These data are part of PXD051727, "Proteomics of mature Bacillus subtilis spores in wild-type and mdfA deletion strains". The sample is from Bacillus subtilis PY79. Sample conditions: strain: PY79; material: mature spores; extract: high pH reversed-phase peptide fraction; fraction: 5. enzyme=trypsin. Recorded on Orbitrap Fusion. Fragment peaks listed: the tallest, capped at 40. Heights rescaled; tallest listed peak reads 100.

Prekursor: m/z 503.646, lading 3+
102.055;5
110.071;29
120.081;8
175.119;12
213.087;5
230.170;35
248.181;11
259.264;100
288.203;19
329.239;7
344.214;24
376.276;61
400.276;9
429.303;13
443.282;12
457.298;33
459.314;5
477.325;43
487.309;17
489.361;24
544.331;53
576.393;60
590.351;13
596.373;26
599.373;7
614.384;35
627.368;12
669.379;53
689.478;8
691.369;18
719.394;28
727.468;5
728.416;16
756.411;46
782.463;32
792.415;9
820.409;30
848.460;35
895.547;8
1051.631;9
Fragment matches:
376.28: y1
477.33: y2
614.38: y3
727.47: y4
344.21: b1
457.30: b2
669.38: b4
782.46: b5
895.55: b6
459.31: y2-H2O
596.37: y3-H2O
429.30: a2
110.07: immonium H
230.17: whole tag
Call: [TMT6plex]-NIPN[Deamidated]LIHTK[TMT6plex] [0.98]
Modifications: a TMT 6/10/11-plex tag on the N-terminus, deamidation on N4 and a TMT 6/10/11-plex tag on K9; Formula: C63[13C]8H119N15[15N]2O18; Calculated monoisotopic mass: 1507.9128 Da; Protein: Uncharacterized protein YyaL (yyaL, P37512); Location: 367-375; Organism: Bacillus subtilis